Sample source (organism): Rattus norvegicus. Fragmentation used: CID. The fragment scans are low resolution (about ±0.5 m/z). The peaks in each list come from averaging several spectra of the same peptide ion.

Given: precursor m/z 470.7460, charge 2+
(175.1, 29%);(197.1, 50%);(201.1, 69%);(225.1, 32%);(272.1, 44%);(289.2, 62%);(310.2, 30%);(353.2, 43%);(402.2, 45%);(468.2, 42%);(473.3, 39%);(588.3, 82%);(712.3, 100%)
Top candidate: Q[Gln->pyro-Glu]IQDAINR
Est. probability: 99%
Modifications: cyclisation to pyroglutamate on Q1
Monoisotopic mass: 939.4774 Da
Intensity explained: 70%
Cleavages seen: 6 of 7
From protein: ATP synthase peripheral stalk subunit b, mitochondrial (Atp5pb, P19511)
Species: Rattus norvegicus
Matched peaks: 175.1: y1 | 197.1: a2 | 225.1: b2 | 272.1: y2-NH3 | 289.2: y2 | 353.2: b3 | 402.2: y3 | 468.2: b4 | 473.3: y4 | 588.3: y5